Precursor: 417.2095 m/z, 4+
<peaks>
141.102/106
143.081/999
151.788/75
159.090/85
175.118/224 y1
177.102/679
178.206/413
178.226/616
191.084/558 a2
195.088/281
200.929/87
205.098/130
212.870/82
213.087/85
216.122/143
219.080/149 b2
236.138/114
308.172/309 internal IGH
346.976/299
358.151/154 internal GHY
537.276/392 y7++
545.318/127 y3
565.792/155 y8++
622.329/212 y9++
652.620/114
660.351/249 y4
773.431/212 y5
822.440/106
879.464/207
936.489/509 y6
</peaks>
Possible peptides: {"SMGFIGHYLDQK(gg)R": "near certain"}
Monoisotopic mass: 1664.8093 Da
Mass error: -0.2 ppm
Intensity explained: 41%
Bond coverage: 9 of 12
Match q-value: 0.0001
From protein: ATP-citrate synthase (ACLY, P53396)
Protein's organism: Homo sapiens
Observed mass: 1664.809 Da

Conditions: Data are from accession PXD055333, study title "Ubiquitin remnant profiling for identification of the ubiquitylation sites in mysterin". Species of origin: Homo sapiens. The sample: strain: HEK293T; material: cells; genotype: mysterin RING finger mutant (H4014N) overexpression; extract: K-ε-GG ubiquitin remnant peptide enrichment. Proteins were cut into peptides with trypsin. Mass spectrometer Orbitrap Fusion Lumos, fragmentation HCD.